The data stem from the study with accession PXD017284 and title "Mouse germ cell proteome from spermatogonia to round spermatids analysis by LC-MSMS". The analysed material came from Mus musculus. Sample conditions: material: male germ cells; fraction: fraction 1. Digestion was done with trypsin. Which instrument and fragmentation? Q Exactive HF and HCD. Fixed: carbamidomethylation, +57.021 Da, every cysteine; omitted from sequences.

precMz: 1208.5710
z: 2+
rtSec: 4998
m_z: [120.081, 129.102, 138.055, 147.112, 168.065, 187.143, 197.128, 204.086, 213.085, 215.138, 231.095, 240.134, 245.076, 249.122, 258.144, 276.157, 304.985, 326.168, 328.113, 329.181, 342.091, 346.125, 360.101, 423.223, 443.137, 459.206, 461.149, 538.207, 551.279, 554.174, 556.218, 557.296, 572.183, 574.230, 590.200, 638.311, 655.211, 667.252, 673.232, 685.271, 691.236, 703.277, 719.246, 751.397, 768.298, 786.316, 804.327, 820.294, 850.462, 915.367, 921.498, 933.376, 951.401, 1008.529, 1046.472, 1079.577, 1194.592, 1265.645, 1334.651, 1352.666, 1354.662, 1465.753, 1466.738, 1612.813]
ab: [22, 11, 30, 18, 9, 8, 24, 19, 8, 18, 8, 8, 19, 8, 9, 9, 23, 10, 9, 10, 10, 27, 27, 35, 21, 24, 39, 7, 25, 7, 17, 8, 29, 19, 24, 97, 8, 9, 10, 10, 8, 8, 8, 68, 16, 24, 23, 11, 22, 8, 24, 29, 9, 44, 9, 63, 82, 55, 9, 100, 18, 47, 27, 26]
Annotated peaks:
120.08	imm(F)
129.10	y1-H2O
147.11	y1
187.14	a2
197.13	b2-H2O
213.09	TE-H2O internal
215.14	b2
231.10	TE internal
245.08	ED internal
249.12	TF internal
258.14	y2-H2O
276.16	y2
326.17	b3-H2O
328.11	TED-H2O internal
329.18	LSQ internal
342.09	EDD-H2O internal
346.13	TED internal
360.10	EDD internal
423.22	y3
459.21	b4
461.15	TEDD internal
551.28	y4
556.22	b5-H2O
574.23	b5
638.31	y5
685.27	b6-H2O
703.28	b6
751.40	y6
786.32	b7-H2O
804.33	b7
850.46	y7
921.50	y8
933.38	b8-H2O
951.40	b8
1008.53	y9
1046.47	b9-H2O
1079.58	y10
1194.59	y11
1265.65	y12
1334.65	y13-H2O
1352.67	y13
1465.75	y14
1612.81	y15
Shortlist:
1. LTEDDETFLSAN[+0.9840]ASAVLSQFEK (99%)
Modifications: deamidation on N12
Monoisotopic mass: 2415.1329 Da
Precursor error: -2.3 ppm
Intensity explained: 79%
Residues the ladder does not order: L1-T2, E3-D4